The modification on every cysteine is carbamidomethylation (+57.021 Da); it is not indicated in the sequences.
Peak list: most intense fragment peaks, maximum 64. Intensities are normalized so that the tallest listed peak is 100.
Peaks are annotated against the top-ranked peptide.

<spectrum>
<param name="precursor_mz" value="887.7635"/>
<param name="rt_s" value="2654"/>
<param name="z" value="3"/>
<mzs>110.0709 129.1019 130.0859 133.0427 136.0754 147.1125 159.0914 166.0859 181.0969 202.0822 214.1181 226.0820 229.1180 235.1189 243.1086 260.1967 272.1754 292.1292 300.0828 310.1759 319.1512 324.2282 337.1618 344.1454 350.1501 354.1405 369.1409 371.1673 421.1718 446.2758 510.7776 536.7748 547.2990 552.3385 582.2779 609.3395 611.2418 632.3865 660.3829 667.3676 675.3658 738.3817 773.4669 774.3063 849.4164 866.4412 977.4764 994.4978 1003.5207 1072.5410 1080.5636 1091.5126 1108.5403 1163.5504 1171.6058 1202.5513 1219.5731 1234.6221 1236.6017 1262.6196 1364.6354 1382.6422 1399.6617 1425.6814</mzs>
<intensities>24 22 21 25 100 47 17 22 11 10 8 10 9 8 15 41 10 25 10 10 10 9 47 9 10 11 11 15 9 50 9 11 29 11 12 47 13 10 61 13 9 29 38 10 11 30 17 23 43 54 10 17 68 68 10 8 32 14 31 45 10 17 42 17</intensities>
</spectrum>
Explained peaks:
147.11  y1
260.20  y2
446.28  y3
609.34  y4
738.38  y5
866.44  y6
994.50  y7
1108.54  y8
1236.60  y9
1399.66  y10
337.16  b3
547.30  b5
660.38  b6
773.47  b7
1003.52  b9
1163.55  b10
582.28  b10++
1262.62  b11
1425.68  b12
129.10  y1-H2O
130.09  y1-NH3
849.42  y6-NH3
977.48  y7-NH3
1091.51  y8-NH3
1219.57  y9-NH3
1382.64  y10-NH3
319.15  b3-H2O
632.39  a6
1234.62  a11
229.12  internal LD
235.12  internal HP
243.11  internal QN
292.13  internal YQ
324.23  internal PLI
344.15  internal LDD
350.15  internal YW
371.17  internal QNQ
421.17  internal QEY
552.34  internal PLILD
667.37  internal PLILDD
110.07  H immonium
133.04  C(cam) immonium
136.08  Y immonium
159.09  W immonium
Peptide matches: {"AQHPLILDDCVYQNQQEYWLK": "very strong, 99%"}
Elemental formula: C120H177N31O36S
Calculated mass: 2660.2693 Da
Share of listed intensity explained: 83%
Cleavages seen: 16 of 20
Observed mass: 2660.269 Da

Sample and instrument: Source species: Prevotella intermedia ATCC 25611 = DSM 20706. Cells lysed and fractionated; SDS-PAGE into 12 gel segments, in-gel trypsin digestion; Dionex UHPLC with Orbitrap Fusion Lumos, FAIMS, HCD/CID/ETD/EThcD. Peptides were produced with trypsin as the protease. The peptides were measured on Orbitrap Fusion Lumos.